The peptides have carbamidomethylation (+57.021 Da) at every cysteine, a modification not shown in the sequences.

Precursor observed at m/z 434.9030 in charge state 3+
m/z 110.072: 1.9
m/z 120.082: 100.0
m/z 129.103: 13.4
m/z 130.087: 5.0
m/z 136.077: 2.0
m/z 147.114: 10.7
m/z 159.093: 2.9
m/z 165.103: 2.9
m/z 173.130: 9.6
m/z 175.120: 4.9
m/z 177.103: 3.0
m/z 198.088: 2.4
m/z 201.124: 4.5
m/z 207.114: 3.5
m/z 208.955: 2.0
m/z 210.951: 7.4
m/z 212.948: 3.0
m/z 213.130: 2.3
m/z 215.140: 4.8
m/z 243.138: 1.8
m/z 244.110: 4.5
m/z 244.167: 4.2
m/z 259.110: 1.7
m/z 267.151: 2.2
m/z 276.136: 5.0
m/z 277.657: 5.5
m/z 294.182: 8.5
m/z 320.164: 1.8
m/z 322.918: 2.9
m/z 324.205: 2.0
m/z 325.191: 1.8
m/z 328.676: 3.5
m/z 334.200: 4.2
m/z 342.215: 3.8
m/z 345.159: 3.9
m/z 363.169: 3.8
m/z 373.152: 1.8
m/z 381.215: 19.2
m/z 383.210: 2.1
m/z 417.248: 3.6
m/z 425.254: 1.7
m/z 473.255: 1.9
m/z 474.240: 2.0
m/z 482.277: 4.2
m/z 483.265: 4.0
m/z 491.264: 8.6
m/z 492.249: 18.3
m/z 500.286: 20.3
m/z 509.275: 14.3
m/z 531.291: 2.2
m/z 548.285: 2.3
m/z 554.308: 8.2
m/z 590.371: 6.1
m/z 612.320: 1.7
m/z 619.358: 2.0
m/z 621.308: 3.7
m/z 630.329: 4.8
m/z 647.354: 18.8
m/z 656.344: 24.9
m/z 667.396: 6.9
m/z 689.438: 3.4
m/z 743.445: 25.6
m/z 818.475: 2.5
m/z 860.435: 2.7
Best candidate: KNVTGFFQSFK
Confidence: 99%
PTMs: none | Chemical formula: C62H91N15O16 | Calculated mass: 1301.6768 Da | Precursor mass error: +7.9 ppm | Cleavages seen: 8 of 10 | From protein: Solute carrier organic anion transporter family member 1B1 (SLCO1B1, Q9Y6L6) | Position in protein: 320-330 | Protein's organism: Homo sapiens | Neutral mass: 1301.687 Da
Assignments: 120.082 (imm F), 129.103 (y1-H2O+), 130.087 (y1-NH3+), 147.114 (y1+), 173.130 (int. VT-CO), 201.124 (int. VT), 213.130 (b4-H2O++), 276.136 (int. FQ), 294.182 (y2+), 320.164 (y5-NH3++), 324.205 (b3-H2O+), 325.191 (b3-NH3+), 328.676 (y5++), 342.215 (b3+), 345.159 (int. FQS-H2O), 363.169 (int. FQS), 381.215 (y3+), 425.254 (b4-H2O+), 482.277 (b5-H2O+), 491.264 (y4-H2O+), 492.249 (y4-NH3+), 500.286 (b5+), 509.275 (y4+), 619.358 (a6+), 630.329 (b6-NH3+), 647.354 (b6+), 656.344 (y5+), 860.435 (y7+)

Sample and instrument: Sample: Homo sapiens. These are HCD spectra.